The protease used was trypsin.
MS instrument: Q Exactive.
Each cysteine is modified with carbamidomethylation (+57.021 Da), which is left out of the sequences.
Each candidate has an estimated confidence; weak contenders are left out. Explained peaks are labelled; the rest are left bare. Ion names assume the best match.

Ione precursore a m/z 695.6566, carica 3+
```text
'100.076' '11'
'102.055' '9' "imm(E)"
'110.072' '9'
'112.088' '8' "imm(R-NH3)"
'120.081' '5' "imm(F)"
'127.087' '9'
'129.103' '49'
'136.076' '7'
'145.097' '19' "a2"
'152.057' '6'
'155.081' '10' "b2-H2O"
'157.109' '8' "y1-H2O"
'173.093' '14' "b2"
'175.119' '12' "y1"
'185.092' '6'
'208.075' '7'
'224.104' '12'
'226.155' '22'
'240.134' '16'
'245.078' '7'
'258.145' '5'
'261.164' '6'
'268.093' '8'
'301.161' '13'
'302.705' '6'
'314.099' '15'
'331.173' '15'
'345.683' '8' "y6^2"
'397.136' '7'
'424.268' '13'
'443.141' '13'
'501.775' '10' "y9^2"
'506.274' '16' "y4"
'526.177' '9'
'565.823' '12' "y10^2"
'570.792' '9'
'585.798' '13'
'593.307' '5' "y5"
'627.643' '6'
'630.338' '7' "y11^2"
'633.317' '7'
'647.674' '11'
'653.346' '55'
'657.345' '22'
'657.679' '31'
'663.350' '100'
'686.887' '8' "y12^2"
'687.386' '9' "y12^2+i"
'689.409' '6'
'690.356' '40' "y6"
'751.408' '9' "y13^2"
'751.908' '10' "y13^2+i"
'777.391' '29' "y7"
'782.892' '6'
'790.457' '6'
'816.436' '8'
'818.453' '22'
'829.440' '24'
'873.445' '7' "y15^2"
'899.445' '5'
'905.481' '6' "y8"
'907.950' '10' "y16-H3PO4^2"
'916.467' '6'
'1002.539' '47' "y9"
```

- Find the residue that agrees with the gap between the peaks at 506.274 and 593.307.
  Gap 87.033: serine (S), residue mass 87.032.

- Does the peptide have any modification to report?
  Yes. Modification entry: phosphorylation on S3.

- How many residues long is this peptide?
  18 residues.

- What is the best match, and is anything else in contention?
  ATS[+79.9663]DEEIEKPKSPSPFSR
How sure: high, 98%
Could also be: none close

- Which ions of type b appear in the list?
  b2.

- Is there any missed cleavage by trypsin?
  Yes; the enzyme missed 1, after K11.

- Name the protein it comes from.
  PH domain-containing protein (NCU00935, Q7SFB2), residues 479 to 496.

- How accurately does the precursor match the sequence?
  A theoretical m/z of 695.6561 puts the error at +0.8 ppm.